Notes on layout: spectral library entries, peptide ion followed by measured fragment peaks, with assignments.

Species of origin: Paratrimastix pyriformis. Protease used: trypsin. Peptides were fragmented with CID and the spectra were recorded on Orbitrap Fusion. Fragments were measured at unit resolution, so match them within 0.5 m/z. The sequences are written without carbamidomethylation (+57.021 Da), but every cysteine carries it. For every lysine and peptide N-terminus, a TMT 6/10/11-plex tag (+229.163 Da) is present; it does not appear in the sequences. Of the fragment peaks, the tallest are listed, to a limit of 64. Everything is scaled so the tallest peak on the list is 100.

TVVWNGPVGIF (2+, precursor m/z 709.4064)
254.28	1	?
279.25	1	?
336.08	3	y3
367.59	1	?
376.25	3	?
402.12	2	?
412.13	1	?
430.29	5	b2
489.36	2	?
528.16	2	?
529.31	9	b3
532.41	3	y5
538.44	3	?
541.80	7	?
546.72	1	?
547.57	2	?
556.14	2	?
561.75	5	?
570.30	31	?
588.51	1	?
589.30	3	y6
590.08	2	?
595.36	2	?
604.00	3	?
611.69	1	?
612.82	13	?
613.85	2	?
617.04	1	?
618.17	9	?
619.28	1	?
626.74	100	?
627.75	4	?
628.70	1	?
629.51	1	?
630.53	2	?
634.68	1	?
643.43	2	?
644.30	2	?
646.55	2	?
652.76	3	?
655.45	1	?
673.73	1	?
674.33	1	?
688.09	2	?
691.69	3	?
695.44	1	?
697.66	3	?
698.60	1	?
700.30	10	prec-18(2+)
701.40	1	?
815.46	1	?
819.24	2	?
822.72	2	?
829.51	5	b5
846.45	1	?
868.01	1	?
872.33	1	?
886.50	4	b6
887.57	1	b6 13C
889.32	6	y8
988.60	5	y9
1082.71	12	b8
1139.71	9	b9
1140.59	2	b9 13C
Conf.: confident